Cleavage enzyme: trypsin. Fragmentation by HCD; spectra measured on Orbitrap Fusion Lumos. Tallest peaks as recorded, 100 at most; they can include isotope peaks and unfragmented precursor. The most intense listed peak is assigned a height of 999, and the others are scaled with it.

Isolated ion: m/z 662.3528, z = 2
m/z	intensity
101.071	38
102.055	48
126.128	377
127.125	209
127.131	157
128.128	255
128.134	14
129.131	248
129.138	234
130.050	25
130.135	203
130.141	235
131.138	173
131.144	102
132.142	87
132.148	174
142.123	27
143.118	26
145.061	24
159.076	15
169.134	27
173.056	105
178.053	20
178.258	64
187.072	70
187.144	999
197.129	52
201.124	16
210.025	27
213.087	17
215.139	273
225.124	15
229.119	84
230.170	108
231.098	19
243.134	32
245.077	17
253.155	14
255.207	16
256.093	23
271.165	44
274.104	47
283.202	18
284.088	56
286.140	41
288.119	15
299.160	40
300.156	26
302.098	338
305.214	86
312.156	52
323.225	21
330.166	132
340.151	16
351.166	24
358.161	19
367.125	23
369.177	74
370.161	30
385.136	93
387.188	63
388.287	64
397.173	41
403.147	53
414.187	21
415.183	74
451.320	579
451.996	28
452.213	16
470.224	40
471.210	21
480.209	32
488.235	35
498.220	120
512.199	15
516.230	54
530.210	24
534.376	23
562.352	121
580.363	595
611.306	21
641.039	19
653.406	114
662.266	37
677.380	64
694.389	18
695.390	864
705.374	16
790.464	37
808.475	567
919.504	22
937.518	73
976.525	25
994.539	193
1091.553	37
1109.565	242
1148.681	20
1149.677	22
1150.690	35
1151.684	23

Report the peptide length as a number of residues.
It contains 9 residues.

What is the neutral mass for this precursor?
Using (m/z − 1.00728) × 2, the mass is 1322.691 Da.

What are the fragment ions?
451.320 y1 +K(tmtpro), 580.363 y2 +E, 695.390 y3 +D, 808.475 y4 +L, 937.518 y5 +E, 994.539 y6 +G, 1109.565 y7 +D, 215.139 b2 +TL, 330.166 b3 +D, 387.188 b4 +G, 516.230 b5 +E, 562.352 y2-H2O, 677.380 y3-H2O, 790.464 y4-H2O, 919.504 y5-H2O, 976.525 y6-H2O, 1091.553 y7-H2O, 197.129 b2-H2O, 312.156 b3-H2O, 369.177 b4-H2O, 498.220 b5-H2O, 611.306 b6-H2O, 187.144 a2, 488.235 a5, 145.061 DG-CO internal, 159.076 GE-CO internal, 173.056 DG internal, 187.072 GE internal, 201.124 LD-CO internal, 225.124 EL-H2O internal, 229.119 LD internal, 243.134 EL internal, 245.077 DE internal, 284.088 DGE-H2O internal, 286.140 LDG internal, 300.156 GEL internal, 302.098 DGE internal, 340.151 ELD-H2O internal, 358.161 ELD internal, 415.183 LDGE internal, 102.055 immonium E, 305.214 intact tag, 126.128 tag reporter, 127.125 tag reporter, 127.131 tag reporter, 128.128 tag reporter, 128.134 tag reporter, 129.131 tag reporter, 129.138 tag reporter, 130.135 tag reporter, 130.141 tag reporter, 131.138 tag reporter, 131.144 tag reporter, 132.142 tag reporter, 132.148 tag reporter

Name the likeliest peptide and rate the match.
TLDGELDEK(tmtpro) (99%)

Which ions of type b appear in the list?
b2, b3, b4 and b5.